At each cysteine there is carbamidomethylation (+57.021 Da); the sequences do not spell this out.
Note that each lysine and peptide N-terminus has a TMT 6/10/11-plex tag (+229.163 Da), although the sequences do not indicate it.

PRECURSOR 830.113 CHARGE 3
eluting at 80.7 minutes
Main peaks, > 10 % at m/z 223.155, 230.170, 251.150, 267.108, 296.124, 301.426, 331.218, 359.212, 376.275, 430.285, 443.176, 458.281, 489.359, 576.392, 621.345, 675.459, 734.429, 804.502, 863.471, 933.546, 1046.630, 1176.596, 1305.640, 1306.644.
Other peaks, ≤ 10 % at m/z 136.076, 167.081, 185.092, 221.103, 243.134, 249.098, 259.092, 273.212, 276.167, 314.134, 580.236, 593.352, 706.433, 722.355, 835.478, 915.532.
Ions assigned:
b5: 863.471
b3: 621.345
b4: 734.429
tag ion: 230.170
y1: 376.275
y3: 576.392
b2: 458.281
b1: 359.212
y6: 933.546
y4: 675.459
y2: 489.359
internal-HI-CO: 223.155
b9 13C: 1306.644
b9: 1305.640
internal-EPS-H2O: 296.124
y5: 804.502
a1: 331.218
internal-EH: 267.108
y7: 1046.630
internal-EPSE: 443.176
internal-HI: 251.150
a2: 430.285
b8: 1176.596
internal-PS-H2O: 167.081
internal-EE: 259.092
y6-H2O: 915.532
a5: 835.478
a3: 593.352
internal-EH-H2O: 249.098
internal-PS: 185.092
internal-EPS: 314.134
internal-PSEEH: 580.236
internal-LE: 243.134
immonium Y: 136.076
a4: 706.433
Peptide: EVYLEPSEEHIEEVSLK
How sure: very strong, 99%
Formula: C106[13C]8H180N22[15N]2O37
Calculated mass: 2487.3150 Da
Explained intensity: 94%
Bond coverage: 14 of 16
Source protein: Laminin subunit alpha-2 (Lama2, Q60675)
Measured neutral mass: 2487.317 Da
Residues whose order the peaks leave open: P6-E8

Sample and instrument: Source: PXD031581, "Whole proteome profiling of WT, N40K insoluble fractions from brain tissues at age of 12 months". Material from Mus musculus was analysed. Conditions of this sample: run type: fraction series; material: hippocampus; time: 12 months of age; extract: RIPA-insoluble fraction (8 M urea, 2% SDS); tmt mix: wild type and N40K transgenic; fraction: 25. The protease here was trypsin. How were the spectra acquired? On Q Exactive HF, using HCD.